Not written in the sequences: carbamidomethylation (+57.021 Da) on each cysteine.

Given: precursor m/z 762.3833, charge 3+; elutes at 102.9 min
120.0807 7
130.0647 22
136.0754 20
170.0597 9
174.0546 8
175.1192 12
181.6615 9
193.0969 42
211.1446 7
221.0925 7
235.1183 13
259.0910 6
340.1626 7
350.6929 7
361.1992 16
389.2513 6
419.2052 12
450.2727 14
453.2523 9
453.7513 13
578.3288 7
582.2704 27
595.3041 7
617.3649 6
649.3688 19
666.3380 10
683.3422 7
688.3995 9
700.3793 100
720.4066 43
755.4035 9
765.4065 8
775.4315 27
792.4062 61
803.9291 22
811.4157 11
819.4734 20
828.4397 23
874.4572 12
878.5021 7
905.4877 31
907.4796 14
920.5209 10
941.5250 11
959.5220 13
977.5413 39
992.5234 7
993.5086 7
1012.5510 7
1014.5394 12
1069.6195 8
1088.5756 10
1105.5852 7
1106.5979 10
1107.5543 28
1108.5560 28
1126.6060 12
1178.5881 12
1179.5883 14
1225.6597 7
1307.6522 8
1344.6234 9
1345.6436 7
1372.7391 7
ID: GYEETVPHFVNALQPIEWR
Match probability: 99%
Could also be: none
Mods: none
Chemical formula: C106H153N27O30
Explained intensity: 35%
Organism: Mycobacterium tuberculosis
Stretches of unproven order: G1-Y2, E3-V6, P15-E17
Fragment annotation: 700.38 [y5]; 193.10 [a2]; 828.44 [y6]; 803.93 [y13 2+]; 136.08 [immonium Y]; 361.20 [y2]; 1126.61 [y9]; 175.12 [y1]; 941.53 [y7]; 811.42 [y6-NH3]; 666.34 [internal-PHFVNA]; 1344.62 [b12]; 755.40 [y12 2+]; 595.30 [internal-PHFVN]; 221.09 [b2]; 1372.74 [y11]; 350.69 [y5 2+]; 120.08 [immonium F]; 1012.55 [y8]; 1225.66 [y10]
Probably co-isolated: RFDYPLLSDAQGTVAAQFGVK/3 at m/z 761.73, with 419.21 [b3]; 450.27 [y4]; 578.33 [y5]; 582.27 [b4]; 649.37 [y6]; 720.41 [y7]; 792.41 [b6]; 819.47 [y8]; 905.49 [b7]; 920.52 [y9]; 977.54 [y10]; 992.52 [b8]; 1107.55 [b9]; 1178.59 [b10]

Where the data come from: Material from Mycobacterium tuberculosis H37Rv was analysed. Proteins were cut into peptides with trypsin. The measurements were made on Orbitrap Eclipse.